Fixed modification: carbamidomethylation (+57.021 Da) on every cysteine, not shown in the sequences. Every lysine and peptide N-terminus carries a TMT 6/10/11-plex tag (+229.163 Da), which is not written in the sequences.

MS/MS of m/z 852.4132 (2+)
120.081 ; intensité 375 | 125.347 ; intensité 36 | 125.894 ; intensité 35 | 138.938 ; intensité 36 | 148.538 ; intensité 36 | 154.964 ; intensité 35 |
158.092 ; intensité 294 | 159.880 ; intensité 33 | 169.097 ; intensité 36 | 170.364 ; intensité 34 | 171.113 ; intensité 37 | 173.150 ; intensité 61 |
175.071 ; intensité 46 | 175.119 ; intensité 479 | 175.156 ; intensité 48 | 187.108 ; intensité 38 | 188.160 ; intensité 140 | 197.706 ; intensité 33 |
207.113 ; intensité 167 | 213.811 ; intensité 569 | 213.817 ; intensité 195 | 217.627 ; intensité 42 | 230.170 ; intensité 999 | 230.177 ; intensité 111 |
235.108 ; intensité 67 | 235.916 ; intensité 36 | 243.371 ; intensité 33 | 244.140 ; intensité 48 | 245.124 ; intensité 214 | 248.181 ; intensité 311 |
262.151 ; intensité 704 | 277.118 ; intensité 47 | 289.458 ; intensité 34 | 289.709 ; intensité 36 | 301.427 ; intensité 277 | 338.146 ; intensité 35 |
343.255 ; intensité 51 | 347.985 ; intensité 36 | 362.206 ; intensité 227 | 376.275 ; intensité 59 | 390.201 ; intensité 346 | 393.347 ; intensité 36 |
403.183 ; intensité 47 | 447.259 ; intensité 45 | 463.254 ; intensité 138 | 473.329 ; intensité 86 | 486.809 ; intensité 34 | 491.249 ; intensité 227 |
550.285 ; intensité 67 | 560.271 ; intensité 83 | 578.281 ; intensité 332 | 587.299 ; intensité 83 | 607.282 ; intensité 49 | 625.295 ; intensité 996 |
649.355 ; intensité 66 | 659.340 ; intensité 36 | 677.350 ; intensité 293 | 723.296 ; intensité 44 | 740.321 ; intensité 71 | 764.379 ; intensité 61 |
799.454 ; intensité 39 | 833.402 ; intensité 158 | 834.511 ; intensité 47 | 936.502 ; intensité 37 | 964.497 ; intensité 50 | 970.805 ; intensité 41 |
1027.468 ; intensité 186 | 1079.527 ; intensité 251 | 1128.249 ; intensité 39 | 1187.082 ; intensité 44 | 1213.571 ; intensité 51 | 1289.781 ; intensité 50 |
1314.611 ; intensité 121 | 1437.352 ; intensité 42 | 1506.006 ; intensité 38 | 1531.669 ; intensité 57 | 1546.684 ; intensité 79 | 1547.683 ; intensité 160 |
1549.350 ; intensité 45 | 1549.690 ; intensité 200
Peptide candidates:
1. CTSVSSLDSFESR	99%
Precursor mass error: +4.9 ppm
Backbone bonds with an ion: 9 of 12
Organism: Mus musculus
Neutral mass: 1702.812 Da
Order not shown by the fragments: S6-L7, S9-E11
Annotation: 120.081 = imm F | 158.092 = y1-NH3 | 169.097 = internal-SV-H2O | 175.071 = internal-SS | 175.119 = y1 | 187.108 = internal-SV | 207.113 = internal-SF-CO | 230.170 = whole tag | 235.108 = internal-SF | 244.140 = y2-H2O | 245.124 = y2-NH3 | 262.151 = y2 | 277.118 = internal-FE | 362.206 = a1 | 390.201 = b1 | 403.183 = internal-SSLD | 463.254 = a2 | 491.249 = b2 | 550.285 = a3 | 560.271 = b3-H2O | 578.281 = b3 | 607.282 = y11++ | 625.295 = y5 | 649.355 = a4 | 659.340 = b4-H2O | 677.350 = b4 | 723.296 = y6-NH3 | 740.321 = y6 | 764.379 = b5 | 833.402 = b6-H2O | 936.502 = a7 | 964.497 = b7 | 1027.468 = y9 | 1079.527 = b8 | 1213.571 = y11 | 1314.611 = y12

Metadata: Species: Mus musculus. Insoluble proteome of hippocampus from 12-month-old wild-type and N40K transgenic mice (splicing-related Alzheimer's disease model) was profiled to find protein changes in insoluble fractions. Samples were TMT-multiplexed and fractionated by basic pH reverse-phase chromatography before LC-MS/MS. Experimental condition: run type: fraction series; material: hippocampus; time: 12 months of age; extract: RIPA-insoluble fraction (8 M urea, 2% SDS); tmt mix: wild type and N40K transgenic; fraction: 32. Digested with trypsin. MS/MS on Q Exactive HF, fragmentation by HCD.